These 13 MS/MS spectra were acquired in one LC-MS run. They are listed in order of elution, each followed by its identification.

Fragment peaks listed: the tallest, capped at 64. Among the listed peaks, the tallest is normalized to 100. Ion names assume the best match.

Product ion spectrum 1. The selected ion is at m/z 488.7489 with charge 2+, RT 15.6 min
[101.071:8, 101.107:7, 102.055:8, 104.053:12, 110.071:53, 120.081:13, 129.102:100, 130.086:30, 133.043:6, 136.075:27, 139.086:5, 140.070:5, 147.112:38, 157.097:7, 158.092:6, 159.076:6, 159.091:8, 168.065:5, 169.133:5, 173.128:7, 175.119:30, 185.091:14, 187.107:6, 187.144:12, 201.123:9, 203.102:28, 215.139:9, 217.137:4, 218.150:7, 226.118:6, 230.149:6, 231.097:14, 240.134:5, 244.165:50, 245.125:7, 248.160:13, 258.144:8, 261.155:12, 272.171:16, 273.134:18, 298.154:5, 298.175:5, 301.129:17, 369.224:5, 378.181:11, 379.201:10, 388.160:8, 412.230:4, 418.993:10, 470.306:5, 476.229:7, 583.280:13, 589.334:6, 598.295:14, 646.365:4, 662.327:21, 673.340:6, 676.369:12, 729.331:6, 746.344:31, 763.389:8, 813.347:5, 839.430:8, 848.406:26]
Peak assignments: 147.112 -> y1 +K | 248.160 -> y2 +T | 379.201 -> y3 +M | 589.334 -> y5 +PI | 676.369 -> y6 +S | 839.430 -> y7 +Y | 301.129 -> b2 +HY | 388.160 -> b3 +S | 598.295 -> b5 +PI | 729.331 -> b6 +M | 129.102 -> y1-18 | 130.086 -> y1-17 | 230.149 -> y2-18 | 273.134 -> a2 | 298.175 -> internal SPI | 101.107 -> imm. K | 104.053 -> imm. M | 110.071 -> imm. H | 136.075 -> imm. Y
Sequences that fit:
1) HYSPIMTK (99%)

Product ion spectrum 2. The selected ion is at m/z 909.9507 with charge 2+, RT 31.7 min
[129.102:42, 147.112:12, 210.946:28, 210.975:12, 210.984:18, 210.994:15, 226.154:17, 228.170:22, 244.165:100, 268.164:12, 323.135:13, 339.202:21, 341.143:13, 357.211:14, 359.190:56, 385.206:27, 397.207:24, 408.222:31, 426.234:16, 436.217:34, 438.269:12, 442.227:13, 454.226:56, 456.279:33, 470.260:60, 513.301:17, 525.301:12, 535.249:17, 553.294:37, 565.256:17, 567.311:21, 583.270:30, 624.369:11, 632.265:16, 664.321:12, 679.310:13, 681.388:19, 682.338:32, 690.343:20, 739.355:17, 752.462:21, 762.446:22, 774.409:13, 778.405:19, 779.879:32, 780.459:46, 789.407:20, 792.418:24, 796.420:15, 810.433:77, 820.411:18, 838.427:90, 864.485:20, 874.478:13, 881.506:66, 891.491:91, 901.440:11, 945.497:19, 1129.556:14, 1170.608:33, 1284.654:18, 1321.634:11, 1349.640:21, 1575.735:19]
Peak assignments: 147.112 -> y1 +K | 244.165 -> y2 +P | 470.260 -> y4 +PE | 690.343 -> y6 +GY | 789.407 -> y7 +V | 945.497 -> y9 +GV | 1170.608 -> y11 +PQ | 1284.654 -> y12 +N | 535.249 -> b5 | 1129.556 -> b11 | 1349.640 -> b13 +GY | 1575.735 -> b15 +PE | 129.102 -> y1-18 | 226.154 -> y2-18 | 632.265 -> b6-17 | 901.440 -> prec-17(2+)
Sequences that fit:
1) KYGADNPQGVVGYPEPK (99%)

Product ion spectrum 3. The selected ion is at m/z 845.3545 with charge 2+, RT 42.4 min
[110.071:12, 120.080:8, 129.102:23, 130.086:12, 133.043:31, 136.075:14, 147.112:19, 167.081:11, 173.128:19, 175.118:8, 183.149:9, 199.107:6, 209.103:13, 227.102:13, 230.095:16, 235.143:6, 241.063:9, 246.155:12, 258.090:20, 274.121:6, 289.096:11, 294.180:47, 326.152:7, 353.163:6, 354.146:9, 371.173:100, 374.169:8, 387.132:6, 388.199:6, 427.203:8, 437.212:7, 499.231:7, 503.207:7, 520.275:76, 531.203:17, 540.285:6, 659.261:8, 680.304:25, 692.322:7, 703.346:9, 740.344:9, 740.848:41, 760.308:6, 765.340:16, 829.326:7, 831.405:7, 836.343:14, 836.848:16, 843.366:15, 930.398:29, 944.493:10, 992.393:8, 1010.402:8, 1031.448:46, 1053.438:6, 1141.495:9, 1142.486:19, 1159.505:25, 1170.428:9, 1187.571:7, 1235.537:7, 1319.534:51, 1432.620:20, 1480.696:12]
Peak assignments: 147.112 -> y1 +K | 294.180 -> y2 +F | 520.275 -> y4 +PE | 680.304 -> y5 +C[Carbamidomethyl] | 843.366 -> y6 +Y | 930.398 -> y7 +S | 1031.448 -> y8 +T | 1159.505 -> y9 +Q | 1319.534 -> y10 +C[Carbamidomethyl] | 1432.620 -> y11 +L | 765.340 -> y12(2+) +P | 258.090 -> b2 +C[Carbamidomethyl]P | 371.173 -> b3 +L | 531.203 -> b4 +C[Carbamidomethyl] | 659.261 -> b5 +Q | 760.308 -> b6 +T | 1010.402 -> b8 +SY | 1170.428 -> b9 +C[Carbamidomethyl] | 129.102 -> y1-18 | 130.086 -> y1-17 | 1141.495 -> y9-18 | 1142.486 -> y9-17 | 353.163 -> b3-18 | 829.326 -> b7-18 | 992.393 -> b8-18 | 133.043 -> a1 | 230.095 -> a2 | 503.207 -> a4 | 836.343 -> prec-18(2+) | 836.848 -> prec-17(2+) | 199.107 -> internal PE-28 | 227.102 -> internal PE | 274.121 -> internal LC[Carbamidomethyl] | 289.096 -> internal C[Carbamidomethyl]Q | 374.169 -> internal PEF | 387.132 -> internal C[Carbamidomethyl]PE | 499.231 -> internal PLC[Carbamidomethyl]Q | 120.080 -> imm. F | 136.075 -> imm. Y
Sequences that fit:
1) C[Carbamidomethyl]PLC[Carbamidomethyl]QTSYC[Carbamidomethyl]PEFK (99%)

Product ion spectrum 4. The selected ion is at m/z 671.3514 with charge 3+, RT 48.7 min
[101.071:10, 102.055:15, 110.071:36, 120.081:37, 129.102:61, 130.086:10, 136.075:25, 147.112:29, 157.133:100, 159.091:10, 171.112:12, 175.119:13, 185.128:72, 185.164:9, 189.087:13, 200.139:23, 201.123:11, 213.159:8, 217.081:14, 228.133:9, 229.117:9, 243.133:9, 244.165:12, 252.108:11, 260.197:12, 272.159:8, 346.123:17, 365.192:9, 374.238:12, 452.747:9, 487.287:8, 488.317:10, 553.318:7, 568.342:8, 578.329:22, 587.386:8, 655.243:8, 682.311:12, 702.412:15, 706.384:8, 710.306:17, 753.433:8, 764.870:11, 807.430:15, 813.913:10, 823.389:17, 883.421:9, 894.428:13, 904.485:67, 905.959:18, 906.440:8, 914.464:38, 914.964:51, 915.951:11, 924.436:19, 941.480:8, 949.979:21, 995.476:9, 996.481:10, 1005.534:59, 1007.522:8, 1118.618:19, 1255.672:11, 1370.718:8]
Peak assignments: 147.112 -> y1 +K | 260.197 -> y2 +I | 374.238 -> y3 +N | 578.329 -> y5 +GF | 706.384 -> y6 +Q | 807.430 -> y7 +T | 904.485 -> y8 +P | 452.747 -> y8(2+) | 1005.534 -> y9 +T | 1118.618 -> y10 +I | 1255.672 -> y11 +H | 914.464 -> y16(2+) | 949.979 -> y17(2+) +A | 185.128 -> b2 +LA | 272.159 -> b3 +S | 894.428 -> b8 | 1007.522 -> b9 +I | 129.102 -> y1-18 | 130.086 -> y1-17 | 905.959 -> y16-17(2+) | 157.133 -> a2 | 244.165 -> a3 | 189.087 -> internal SE-28 | 200.139 -> internal IN-28 | 217.081 -> internal SE | 228.133 -> internal IN | 243.133 -> internal EI | 252.108 -> internal NH | 346.123 -> internal SEE | 365.192 -> internal INH | 101.071 -> imm. Q | 102.055 -> imm. E | 110.071 -> imm. H | 120.081 -> imm. F | 914.964 -> y16(2+) 13C
Sequences that fit:
1) LASEEINHITPTQGFNIK (99%)

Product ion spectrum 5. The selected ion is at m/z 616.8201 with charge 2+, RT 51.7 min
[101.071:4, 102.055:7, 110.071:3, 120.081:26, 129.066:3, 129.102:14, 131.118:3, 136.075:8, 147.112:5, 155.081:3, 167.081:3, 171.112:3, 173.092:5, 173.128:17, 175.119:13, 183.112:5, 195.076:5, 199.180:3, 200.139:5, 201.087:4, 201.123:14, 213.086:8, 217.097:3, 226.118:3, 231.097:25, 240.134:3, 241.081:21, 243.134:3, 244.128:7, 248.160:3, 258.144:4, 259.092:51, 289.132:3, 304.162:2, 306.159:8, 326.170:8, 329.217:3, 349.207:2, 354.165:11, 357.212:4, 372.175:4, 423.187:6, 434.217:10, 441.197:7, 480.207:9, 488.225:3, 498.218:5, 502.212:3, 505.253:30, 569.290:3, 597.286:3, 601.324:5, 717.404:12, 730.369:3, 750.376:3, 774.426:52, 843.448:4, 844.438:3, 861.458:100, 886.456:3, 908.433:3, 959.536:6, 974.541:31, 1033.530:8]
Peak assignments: 175.119 -> y1 +R | 306.159 -> y2 +M | 434.217 -> y3 +Q | 505.253 -> y4 +A | 717.404 -> y6 +VL | 774.426 -> y7 +G | 861.458 -> y8 +S | 974.541 -> y9 +I | 259.092 -> b2 +EE | 372.175 -> b3 +I | 289.132 -> y2-17 | 488.225 -> y4-17 | 843.448 -> y8-18 | 844.438 -> y8-17 | 241.081 -> b2-18 | 354.165 -> b3-18 | 441.197 -> b4-18 | 498.218 -> b5-18 | 597.286 -> b6-18 | 102.055 -> a1 | 231.097 -> a2 | 173.128 -> internal IS-28 | 183.112 -> internal IS-18 | 201.123 -> internal IS | 226.118 -> internal SGV-18 | 240.134 -> internal ISG-18 | 243.134 -> internal EI | 244.128 -> internal SGV | 258.144 -> internal ISG | 357.212 -> internal ISGV | 101.071 -> imm. Q
Sequences that fit:
1) EEISGVLAQMR (99%)

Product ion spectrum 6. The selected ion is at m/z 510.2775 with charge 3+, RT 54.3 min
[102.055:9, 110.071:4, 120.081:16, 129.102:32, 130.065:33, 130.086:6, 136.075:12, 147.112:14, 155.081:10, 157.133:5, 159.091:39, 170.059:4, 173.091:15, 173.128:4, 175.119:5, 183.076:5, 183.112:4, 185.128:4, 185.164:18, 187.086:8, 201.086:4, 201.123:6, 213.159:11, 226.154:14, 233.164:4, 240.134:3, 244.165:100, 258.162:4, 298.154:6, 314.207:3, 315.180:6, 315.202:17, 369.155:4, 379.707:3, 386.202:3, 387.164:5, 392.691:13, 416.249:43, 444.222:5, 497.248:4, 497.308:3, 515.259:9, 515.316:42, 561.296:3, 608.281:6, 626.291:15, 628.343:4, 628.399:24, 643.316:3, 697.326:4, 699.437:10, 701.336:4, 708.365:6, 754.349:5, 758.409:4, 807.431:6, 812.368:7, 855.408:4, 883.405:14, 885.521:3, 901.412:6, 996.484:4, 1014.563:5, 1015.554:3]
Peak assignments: 147.112 -> y1 +K | 244.165 -> y2 +P | 315.202 -> y3 +A | 416.249 -> y4 +T | 515.316 -> y5 +V | 258.162 -> y5(2+) | 628.399 -> y6 +L | 699.437 -> y7 +A | 885.521 -> y8 +W | 1014.563 -> y9 +E | 201.086 -> b2 +EA | 387.164 -> b3 +W | 515.259 -> b4 +K | 901.412 -> b7 +EWA | 129.102 -> y1-18 | 130.086 -> y1-17 | 226.154 -> y2-18 | 497.308 -> y5-18 | 183.076 -> b2-18 | 369.155 -> b3-18 | 497.248 -> b4-18 | 626.291 -> b5-18 | 812.368 -> b6-18 | 883.405 -> b7-18 | 996.484 -> b8-18 | 102.055 -> a1 | 173.091 -> a2 | 157.133 -> internal AL-28 | 173.128 -> internal VT-28 | 183.112 -> internal VT-18 | 185.128 -> internal AL | 185.164 -> internal LV-28 | 201.123 -> internal VT | 213.159 -> internal LV | 314.207 -> internal LVT | 315.180 -> internal WK | 444.222 -> internal WKE | 159.091 -> imm. W
Sequences that fit:
1) EAWKEWALVTAPK (99%)

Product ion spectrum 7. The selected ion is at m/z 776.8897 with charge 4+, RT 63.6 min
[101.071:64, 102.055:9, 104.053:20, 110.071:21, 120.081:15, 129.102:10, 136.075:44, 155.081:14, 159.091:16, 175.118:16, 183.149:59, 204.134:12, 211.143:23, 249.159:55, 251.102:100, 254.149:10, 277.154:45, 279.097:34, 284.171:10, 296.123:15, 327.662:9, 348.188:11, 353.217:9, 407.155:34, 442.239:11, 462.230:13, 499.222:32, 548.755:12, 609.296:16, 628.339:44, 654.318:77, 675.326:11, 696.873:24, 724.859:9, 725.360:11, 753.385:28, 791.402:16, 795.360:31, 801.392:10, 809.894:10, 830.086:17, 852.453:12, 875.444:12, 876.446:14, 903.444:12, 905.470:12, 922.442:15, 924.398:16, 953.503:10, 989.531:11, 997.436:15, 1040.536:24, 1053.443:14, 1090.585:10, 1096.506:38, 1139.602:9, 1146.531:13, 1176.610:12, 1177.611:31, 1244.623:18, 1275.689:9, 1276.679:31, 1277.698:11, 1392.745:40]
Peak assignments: 284.171 -> y2 +HK | 442.239 -> y4 +SA | 654.318 -> y6 +PD | 327.662 -> y6(2+) | 753.385 -> y7 +V | 852.453 -> y8 +V | 953.503 -> y9 +T | 1040.536 -> y10 +S | 1139.602 -> y11 +V | 1392.745 -> y14 +PGV | 696.873 -> y14(2+) | 1244.623 -> y25(2+) | 830.086 -> y25(3+) | 279.097 -> b2 +DY | 407.155 -> b3 +Q | 129.102 -> y1-18 | 251.102 -> a2 | 254.149 -> internal VPG | 353.217 -> internal VPGV | 101.071 -> imm. Q | 102.055 -> imm. E | 104.053 -> imm. M | 110.071 -> imm. H | 136.075 -> imm. Y
Sequences that fit:
1) DYQPIPGMSETASVHVPGVVSTVVPDSAHK (90%)
Likely interfering peptide: KDLYANTVLSGGSTMYPGIADR (3+, m/z 777.05): 175.118 -> y1 | 628.339 -> y6 | 791.402 -> y7 | 905.470 -> b8 | 922.442 -> y8

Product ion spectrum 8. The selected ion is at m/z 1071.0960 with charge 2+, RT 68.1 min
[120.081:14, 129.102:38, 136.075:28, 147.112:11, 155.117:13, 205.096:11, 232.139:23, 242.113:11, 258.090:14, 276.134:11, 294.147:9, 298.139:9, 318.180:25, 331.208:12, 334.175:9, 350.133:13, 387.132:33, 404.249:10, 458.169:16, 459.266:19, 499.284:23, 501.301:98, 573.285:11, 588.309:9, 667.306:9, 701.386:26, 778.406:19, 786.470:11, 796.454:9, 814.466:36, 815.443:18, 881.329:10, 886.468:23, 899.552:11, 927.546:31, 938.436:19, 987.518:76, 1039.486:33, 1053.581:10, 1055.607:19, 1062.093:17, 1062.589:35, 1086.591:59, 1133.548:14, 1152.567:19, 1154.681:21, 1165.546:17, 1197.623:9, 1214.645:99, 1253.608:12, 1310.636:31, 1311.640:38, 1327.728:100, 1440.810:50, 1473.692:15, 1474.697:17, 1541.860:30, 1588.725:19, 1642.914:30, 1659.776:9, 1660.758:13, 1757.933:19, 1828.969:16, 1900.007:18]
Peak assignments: 232.139 -> y2 +GR | 331.208 -> y3 +V | 459.266 -> y4 +Q | 588.309 -> y5 +E | 815.443 -> y7 +NL | 886.468 -> y8 +A | 987.518 -> y9 +T | 1086.591 -> y10 +V | 1214.645 -> y11 +Q | 1327.728 -> y12 +L | 1541.860 -> y14 +TL | 1642.914 -> y15 +T | 1757.933 -> y16 +D | 1828.969 -> y17 +A | 1900.007 -> y18 +A | 499.284 -> b5 | 701.386 -> b7 +TT | 814.466 -> b8 +L | 927.546 -> b9 +L | 1055.607 -> b10 +Q | 1154.681 -> b11 +V | 1440.810 -> b14 +TAN | 1197.623 -> y11-17 | 796.454 -> b8-18 | 786.470 -> a8 | 899.552 -> a9 | 1062.093 -> prec-18(2+) | 1062.589 -> prec-17(2+)
Sequences that fit:
1) KIAADTTLLQVTANLEQVGR (99%)
Likely interfering peptide: FGIYADYGTLTC[Carbamidomethyl]GGYPGSIK (2+, m/z 1070.50): 147.112 -> y1 | 205.096 -> b2 | 318.180 -> b3 | 404.249 -> y4 | 501.301 -> y5 | 667.306 -> b6 | 778.406 -> y8 | 938.436 -> y9 | 1039.486 -> y10 | 1152.567 -> y11 | 1253.608 -> y12 | 1310.636 -> y13 | 1473.692 -> y14 | 1588.725 -> y15

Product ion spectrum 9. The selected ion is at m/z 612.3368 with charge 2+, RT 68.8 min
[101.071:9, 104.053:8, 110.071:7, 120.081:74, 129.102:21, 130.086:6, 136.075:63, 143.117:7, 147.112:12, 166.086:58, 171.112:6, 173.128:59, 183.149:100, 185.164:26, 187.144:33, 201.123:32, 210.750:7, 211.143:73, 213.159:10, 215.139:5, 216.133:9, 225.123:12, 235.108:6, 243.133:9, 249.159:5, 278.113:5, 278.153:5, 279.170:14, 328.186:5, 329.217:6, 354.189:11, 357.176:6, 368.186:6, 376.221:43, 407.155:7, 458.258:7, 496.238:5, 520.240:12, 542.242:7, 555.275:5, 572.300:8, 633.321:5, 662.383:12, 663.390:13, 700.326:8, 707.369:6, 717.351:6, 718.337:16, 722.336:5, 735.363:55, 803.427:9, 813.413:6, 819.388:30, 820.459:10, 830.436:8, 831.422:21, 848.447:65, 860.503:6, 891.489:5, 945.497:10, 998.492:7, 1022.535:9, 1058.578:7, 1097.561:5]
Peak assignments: 166.086 -> y1 +F | 279.170 -> y2 +I | 376.221 -> y3 +P | 216.133 -> b2 +SK | 329.217 -> b3 +I | 458.258 -> b4 +E | 572.300 -> b5 +N | 735.363 -> b6 +Y | 368.186 -> b6(2+) | 848.447 -> b7 +I | 945.497 -> b8 +P | 1058.578 -> b9 +I | 555.275 -> b5-17 | 717.351 -> b6-18 | 718.337 -> b6-17 | 830.436 -> b7-18 | 831.422 -> b7-17 | 707.369 -> a6 | 183.149 -> internal IP-28 | 211.143 -> internal IP | 215.139 -> internal IE-28 | 225.123 -> internal IE-18 | 243.133 -> internal IE | 278.113 -> internal NY | 357.176 -> internal IEN | 407.155 -> internal ENY | 520.240 -> internal IENY | 120.081 -> imm. F | 136.075 -> imm. Y
Sequences that fit:
1) SKIENYIPIF (98%)

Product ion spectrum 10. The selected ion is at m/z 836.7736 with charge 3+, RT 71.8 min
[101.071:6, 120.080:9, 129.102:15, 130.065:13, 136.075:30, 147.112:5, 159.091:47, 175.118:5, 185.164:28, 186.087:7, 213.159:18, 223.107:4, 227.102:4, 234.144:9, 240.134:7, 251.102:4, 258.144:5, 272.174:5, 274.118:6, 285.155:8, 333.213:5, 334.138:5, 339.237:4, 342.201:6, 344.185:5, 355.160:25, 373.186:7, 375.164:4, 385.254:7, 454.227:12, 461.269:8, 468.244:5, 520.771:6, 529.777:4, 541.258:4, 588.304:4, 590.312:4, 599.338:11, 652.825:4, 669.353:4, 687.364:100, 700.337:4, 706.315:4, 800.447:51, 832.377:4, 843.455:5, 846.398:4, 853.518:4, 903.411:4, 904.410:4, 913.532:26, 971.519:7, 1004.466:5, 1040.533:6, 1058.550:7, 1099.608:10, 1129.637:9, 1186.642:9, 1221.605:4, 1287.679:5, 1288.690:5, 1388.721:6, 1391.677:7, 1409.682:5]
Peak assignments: 147.112 -> y1 +K | 234.144 -> y2 +S | 333.213 -> y3 +V | 461.269 -> y4 +Q | 590.312 -> y5 +E | 687.364 -> y6 +P | 344.185 -> y6(2+) | 800.447 -> y7 +L | 913.532 -> y8 +L | 1099.608 -> y9 +W | 1186.642 -> y10 +S | 1287.679 -> y11 +T | 213.159 -> b2 +VI | 342.201 -> b3 +E | 599.338 -> b5 +KE | 843.455 -> b7 +PF | 971.519 -> b8 +Q | 1058.550 -> b9 +S | 529.777 -> b9(2+) | 1221.605 -> b10 +Y | 1409.682 -> b12 +TS | 129.102 -> y1-18 | 669.353 -> y6-18 | 1040.533 -> b9-18 | 520.771 -> b9-18(2+) | 652.825 -> b11-18(2+) | 1391.677 -> b12-18 | 185.164 -> a2 | 223.107 -> internal SY-28 | 227.102 -> internal EP | 240.134 -> internal EK-18 | 251.102 -> internal SY | 258.144 -> internal EK | 274.118 -> internal SW | 355.160 -> internal PEQ | 373.186 -> internal PFQ | 375.164 -> internal TSW | 454.227 -> internal PEQV | 468.244 -> internal LPEQ | 541.258 -> internal PEQVS | 101.071 -> imm. Q | 120.080 -> imm. F | 136.075 -> imm. Y | 159.091 -> imm. W | 1288.690 -> y11 13C
Sequences that fit:
1) VIEKEPFQSYTSWLLPEQVSK (99%)
Likely interfering peptide: NAVC[Carbamidomethyl]VFELNAGIPLR (2+, m/z 836.95): 175.118 -> y1 | 186.087 -> b2 | 285.155 -> b3 | 385.254 -> y3 | 853.518 -> y8 | 1129.637 -> y10 | 1388.721 -> y12

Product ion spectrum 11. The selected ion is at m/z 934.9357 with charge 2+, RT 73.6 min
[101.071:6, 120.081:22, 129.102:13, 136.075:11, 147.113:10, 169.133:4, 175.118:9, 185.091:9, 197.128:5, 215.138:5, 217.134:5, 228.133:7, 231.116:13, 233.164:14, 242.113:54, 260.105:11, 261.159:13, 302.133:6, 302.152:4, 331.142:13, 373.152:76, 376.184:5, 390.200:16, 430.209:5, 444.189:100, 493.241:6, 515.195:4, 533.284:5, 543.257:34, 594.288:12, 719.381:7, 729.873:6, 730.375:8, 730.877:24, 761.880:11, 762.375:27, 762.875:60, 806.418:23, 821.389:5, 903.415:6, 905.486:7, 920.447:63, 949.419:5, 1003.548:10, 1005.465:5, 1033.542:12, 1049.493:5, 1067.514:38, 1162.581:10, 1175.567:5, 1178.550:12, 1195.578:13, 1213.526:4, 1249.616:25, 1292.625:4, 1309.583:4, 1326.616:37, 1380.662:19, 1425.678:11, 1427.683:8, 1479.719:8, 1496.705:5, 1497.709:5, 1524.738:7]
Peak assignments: 147.113 -> y1 +K | 493.241 -> y4 +NTM | 594.288 -> y5 +T | 920.447 -> y8 +PTQ | 1067.514 -> y9 +F | 1195.578 -> y10 +Q | 1326.616 -> y11 +M | 1425.678 -> y12 +V | 1496.705 -> y13 +A | 185.091 -> b2 +[Acetyl]-AA | 242.113 -> b3 +G | 373.152 -> b4 +M | 444.189 -> b5 +A | 543.257 -> b6 +V | 949.419 -> b9 +MQF | 129.102 -> y1-18 | 903.415 -> y8-17 | 1178.550 -> y10-17 | 1309.583 -> y11-17 | 231.116 -> internal VM | 260.105 -> internal MQ | 302.152 -> internal MAV | 331.142 -> internal AGMA | 430.209 -> internal AVMQ | 101.071 -> imm. Q | 120.081 -> imm. F | 1497.709 -> y13 13C
Sequences that fit:
1) [Acetyl]-AAGMAVMQFPTQTNTMK (99%)

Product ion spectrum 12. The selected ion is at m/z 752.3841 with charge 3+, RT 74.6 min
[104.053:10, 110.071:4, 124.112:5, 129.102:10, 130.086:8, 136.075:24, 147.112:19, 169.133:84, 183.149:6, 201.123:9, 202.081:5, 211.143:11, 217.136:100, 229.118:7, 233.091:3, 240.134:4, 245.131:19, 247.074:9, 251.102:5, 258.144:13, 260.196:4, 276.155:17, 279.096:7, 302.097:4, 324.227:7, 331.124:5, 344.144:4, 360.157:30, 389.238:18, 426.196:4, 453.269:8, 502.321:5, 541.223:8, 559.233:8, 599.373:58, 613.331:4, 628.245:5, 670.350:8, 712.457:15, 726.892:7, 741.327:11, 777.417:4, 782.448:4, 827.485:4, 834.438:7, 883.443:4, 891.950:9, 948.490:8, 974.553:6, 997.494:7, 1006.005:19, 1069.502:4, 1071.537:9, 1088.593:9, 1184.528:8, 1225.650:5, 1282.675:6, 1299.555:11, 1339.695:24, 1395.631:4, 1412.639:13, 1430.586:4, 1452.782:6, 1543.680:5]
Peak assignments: 147.112 -> y1 +K | 276.155 -> y2 +E | 389.238 -> y3 +L | 502.321 -> y4 +L | 599.373 -> y5 +P | 712.457 -> y6 +I | 827.485 -> y7 +D | 974.553 -> y8 +F | 1088.593 -> y9 +N | 1225.650 -> y10 +H | 613.331 -> y10(2+) | 1282.675 -> y11 +G | 1339.695 -> y12 +G | 670.350 -> y12(2+) | 1452.782 -> y13 +I | 726.892 -> y13(2+) | 777.417 -> y14(2+) +T | 834.438 -> y15(2+) +N | 891.950 -> y16(2+) +D | 948.490 -> y17(2+) +L | 1006.005 -> y18(2+) +D | 245.131 -> b2 +IM | 360.157 -> b3 +D | 1543.680 -> b14 | 129.102 -> y1-18 | 130.086 -> y1-17 | 258.144 -> y2-18 | 883.443 -> y16-17(2+) | 997.494 -> y18-17(2+) | 217.136 -> a2 | 183.149 -> internal IP-28 | 201.123 -> internal DL-28 | 211.143 -> internal IP | 229.118 -> internal DL | 247.074 -> internal MD | 324.227 -> internal IPL | 331.124 -> internal DNT | 344.144 -> internal DLD | 453.269 -> internal PLLE | 104.053 -> imm. M | 110.071 -> imm. H
Sequences that fit:
1) IMDLDNTIGGHNFDIPLLEK (99%)

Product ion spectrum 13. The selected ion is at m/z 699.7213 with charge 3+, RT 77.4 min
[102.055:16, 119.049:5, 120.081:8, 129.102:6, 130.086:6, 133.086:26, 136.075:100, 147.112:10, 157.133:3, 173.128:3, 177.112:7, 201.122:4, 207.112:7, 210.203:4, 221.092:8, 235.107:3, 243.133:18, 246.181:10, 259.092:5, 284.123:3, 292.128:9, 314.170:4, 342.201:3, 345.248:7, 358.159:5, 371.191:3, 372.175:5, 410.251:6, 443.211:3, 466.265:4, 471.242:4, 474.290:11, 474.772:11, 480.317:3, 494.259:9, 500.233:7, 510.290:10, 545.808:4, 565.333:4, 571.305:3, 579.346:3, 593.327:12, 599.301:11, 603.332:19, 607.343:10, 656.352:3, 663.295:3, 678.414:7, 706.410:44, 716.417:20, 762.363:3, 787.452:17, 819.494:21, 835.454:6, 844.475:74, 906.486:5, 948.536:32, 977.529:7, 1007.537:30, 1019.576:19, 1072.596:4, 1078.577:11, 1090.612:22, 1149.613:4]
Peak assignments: 147.112 -> y1 +K | 246.181 -> y2 +V | 345.248 -> y3 +V | 173.128 -> y3(2+) | 474.290 -> y4 +E | 603.332 -> y5 +E | 716.417 -> y6 +I | 787.452 -> y7 +A | 844.475 -> y8 +G | 1007.537 -> y9 +Y | 1078.577 -> y10 +A | 1149.613 -> y11 +A | 494.259 -> b5 | 607.343 -> b6 +I | 706.410 -> b7 +V | 819.494 -> b8 +L | 948.536 -> b9 +E | 1019.576 -> b10 +A | 1090.612 -> b11 +A | 129.102 -> y1-18 | 130.086 -> y1-17 | 1072.596 -> b11-18 | 466.265 -> a5 | 579.346 -> a6 | 678.414 -> a7 | 207.112 -> internal AY-28 | 221.092 -> internal YG | 235.107 -> internal AY | 243.133 -> internal LE | 259.092 -> internal EE | 284.123 -> internal PEG | 292.128 -> internal AYG | 314.170 -> internal LEA | 342.201 -> internal VLE | 358.159 -> internal EEV | 371.191 -> internal GAIE | 372.175 -> internal IEE | 443.211 -> internal AIEE | 471.242 -> internal IEEV | 593.327 -> internal PEGPIV | 102.055 -> imm. E | 136.075 -> imm. Y
Sequences that fit:
1) LPEGPIVLEAAYGAIEEVVK (95%)

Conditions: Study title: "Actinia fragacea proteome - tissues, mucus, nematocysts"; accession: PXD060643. Sample source (organism): Actinia fragacea. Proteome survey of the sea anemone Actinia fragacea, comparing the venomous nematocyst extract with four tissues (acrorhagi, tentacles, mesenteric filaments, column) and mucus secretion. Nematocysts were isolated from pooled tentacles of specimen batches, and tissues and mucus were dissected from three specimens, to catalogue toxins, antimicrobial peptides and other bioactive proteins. The sample: material: nematocysts; extract: SDT buffer protein extract, trypsin digest. Cleaved with trypsin. Acquired on Q Exactive HF.